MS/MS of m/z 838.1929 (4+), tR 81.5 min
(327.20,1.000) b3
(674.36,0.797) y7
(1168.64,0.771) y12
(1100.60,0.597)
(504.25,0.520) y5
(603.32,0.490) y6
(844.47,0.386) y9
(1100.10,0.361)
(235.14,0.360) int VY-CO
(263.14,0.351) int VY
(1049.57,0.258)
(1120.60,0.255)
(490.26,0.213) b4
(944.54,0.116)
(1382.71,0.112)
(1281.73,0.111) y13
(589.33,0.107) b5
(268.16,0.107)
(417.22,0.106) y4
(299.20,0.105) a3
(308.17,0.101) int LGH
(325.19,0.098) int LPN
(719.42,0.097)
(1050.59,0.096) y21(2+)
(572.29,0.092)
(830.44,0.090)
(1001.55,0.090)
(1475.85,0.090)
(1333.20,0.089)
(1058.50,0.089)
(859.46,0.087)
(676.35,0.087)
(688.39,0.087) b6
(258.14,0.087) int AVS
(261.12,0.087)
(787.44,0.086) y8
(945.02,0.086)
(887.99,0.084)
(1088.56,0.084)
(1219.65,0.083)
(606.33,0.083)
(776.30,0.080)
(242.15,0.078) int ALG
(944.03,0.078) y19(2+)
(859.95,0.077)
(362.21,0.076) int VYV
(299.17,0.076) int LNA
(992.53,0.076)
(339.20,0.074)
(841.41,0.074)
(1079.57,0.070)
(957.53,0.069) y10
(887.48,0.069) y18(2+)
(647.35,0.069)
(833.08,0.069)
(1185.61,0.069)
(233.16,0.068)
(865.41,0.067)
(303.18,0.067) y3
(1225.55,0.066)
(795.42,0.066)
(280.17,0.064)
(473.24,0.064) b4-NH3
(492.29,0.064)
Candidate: NLVYVVSGDSSENVLNALGHLPNLGLAVSNGAR, confident, 99%
PTMs: none
Calculated monoisotopic mass: 3348.7426 Da
Bond coverage: 17 of 32
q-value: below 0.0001
From protein: Bifunctional trehalose-6-phosphate synthase (TPS2, B7G836)
Order not shown by the fragments: N1-V3, S7-E12, N13-V14, N16-H20, P22-N23, G31-R33

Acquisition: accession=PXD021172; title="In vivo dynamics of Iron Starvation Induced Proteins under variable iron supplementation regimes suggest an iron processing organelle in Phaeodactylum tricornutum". Species: Phaeodactylum tricornutum. Experimental condition: material: cells. Digested with trypsin. Spectra from Q Exactive Plus.